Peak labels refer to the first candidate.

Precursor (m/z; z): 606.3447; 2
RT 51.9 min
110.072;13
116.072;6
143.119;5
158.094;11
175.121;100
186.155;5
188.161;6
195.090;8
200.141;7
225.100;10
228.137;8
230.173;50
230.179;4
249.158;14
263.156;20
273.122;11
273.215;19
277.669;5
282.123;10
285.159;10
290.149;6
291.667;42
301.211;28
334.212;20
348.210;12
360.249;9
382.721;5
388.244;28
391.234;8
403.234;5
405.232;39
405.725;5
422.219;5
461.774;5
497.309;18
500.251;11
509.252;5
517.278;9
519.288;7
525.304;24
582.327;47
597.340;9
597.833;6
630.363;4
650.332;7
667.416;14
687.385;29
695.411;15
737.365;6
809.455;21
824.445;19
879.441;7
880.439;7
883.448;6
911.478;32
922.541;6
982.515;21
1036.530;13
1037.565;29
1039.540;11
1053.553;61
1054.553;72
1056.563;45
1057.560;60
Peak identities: 175.121 y1+ +R, 290.149 y2+ +D, 403.234 y3+ +L, 517.278 y4+ +N, 630.363 y5+ +I, 687.385 y6+ +G, 824.445 y7+ +H, 911.478 y8+ +S, 301.211 b1+ +[TMT6plex]-A, 388.244 b2+ +S, 525.304 b3+ +H, 582.327 b4+ +G, 291.667 b4++, 695.411 b5+ +I, 348.210 b5++, 809.455 b6+ +N, 405.232 b6++, 922.541 b7+ +L, 461.774 b7++, 1037.565 b8+ +D, 519.288 b8++, 158.094 y1-NH3+, 273.122 y2-NH3+, 500.251 y4-NH3+, 273.215 a1+, 360.249 a2+, 497.309 a3+, 667.416 a5+, 597.340 precursor-H2O++, 597.833 precursor-NH3++, 195.090 int HG, 200.141 int IN-CO, 225.100 int SH, 228.137 int IN, 282.123 int SHG, 285.159 int GIN, 422.219 int HGIN, 110.072 immonium H, 230.173 cleaved tag
Best match: [TMT6plex]-ASHGINLDR
Certainty: firm
Share of listed intensity explained: 63% | Bonds covered: 8 of 8 | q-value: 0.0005 | From protein: Large ribosomal subunit protein bL9 (rplI, B8G0I9) | Location: 104-112 | Precursor neutral mass: 1210.675 Da | Residues whose order the peaks leave open: none

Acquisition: The sample was prepared from Desulfitobacterium hafniense DCB-2. The sample: strain: DCB-2; material: cells; extract: OFF-Gel peptide fraction; fraction: 09. Protease for the digest: trypsin. MS/MS on Orbitrap Fusion Lumos, fragmentation by HCD.